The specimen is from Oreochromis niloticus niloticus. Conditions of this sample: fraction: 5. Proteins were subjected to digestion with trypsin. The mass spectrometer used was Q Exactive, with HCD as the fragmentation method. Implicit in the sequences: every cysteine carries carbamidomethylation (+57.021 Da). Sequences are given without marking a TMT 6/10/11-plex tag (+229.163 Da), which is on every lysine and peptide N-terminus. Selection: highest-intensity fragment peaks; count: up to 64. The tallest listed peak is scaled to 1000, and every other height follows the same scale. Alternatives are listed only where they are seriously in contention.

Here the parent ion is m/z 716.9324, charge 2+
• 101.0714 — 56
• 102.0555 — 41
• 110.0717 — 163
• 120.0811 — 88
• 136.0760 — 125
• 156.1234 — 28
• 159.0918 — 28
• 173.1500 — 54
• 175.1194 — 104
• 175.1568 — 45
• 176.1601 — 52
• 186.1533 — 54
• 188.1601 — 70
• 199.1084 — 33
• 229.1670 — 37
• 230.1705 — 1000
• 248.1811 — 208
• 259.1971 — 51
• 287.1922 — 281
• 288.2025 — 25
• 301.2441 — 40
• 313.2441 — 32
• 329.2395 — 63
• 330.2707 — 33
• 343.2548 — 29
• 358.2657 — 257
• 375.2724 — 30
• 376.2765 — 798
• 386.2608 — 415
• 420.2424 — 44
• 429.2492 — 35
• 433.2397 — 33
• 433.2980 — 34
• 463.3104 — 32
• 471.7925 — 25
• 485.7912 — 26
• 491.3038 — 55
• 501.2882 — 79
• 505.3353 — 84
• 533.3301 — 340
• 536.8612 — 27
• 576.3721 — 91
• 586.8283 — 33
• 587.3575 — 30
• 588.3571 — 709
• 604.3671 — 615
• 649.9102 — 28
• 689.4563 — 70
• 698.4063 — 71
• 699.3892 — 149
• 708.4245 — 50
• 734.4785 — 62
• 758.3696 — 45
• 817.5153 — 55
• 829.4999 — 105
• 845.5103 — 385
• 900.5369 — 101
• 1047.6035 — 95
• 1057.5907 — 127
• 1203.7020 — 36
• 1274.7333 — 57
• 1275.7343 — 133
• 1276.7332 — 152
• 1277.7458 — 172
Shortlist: {"GVFAIQPDK": "firm, 99%"}
Modifications: only the fixed ones
Elemental formula: C61[13C]8H111N13[15N]2O17
Monoisotopic mass: 1431.8491 Da
Precursor mass error: +0.8 ppm
Backbone bonds with an ion: 7 of 8
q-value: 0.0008
Order not fixed by the main ion series: I5-Q6
Fragment annotation: 101.07 immonium Q; 120.08 immonium F; 230.17 whole tag; 259.20 a1; 287.19 b1; 358.27 a2; 376.28 y1; 386.26 b2; 491.30 y2; 505.34 a3; 533.33 b3; 576.37 a4; 588.36 y3; 604.37 b4; 698.41 y4-H2O; 699.39 y4-NH3; 708.42 p-NH3^2+; 817.52 a6; 829.50 y5; 845.51 b6; 900.54 y6; 1047.60 y7; 1057.59 b8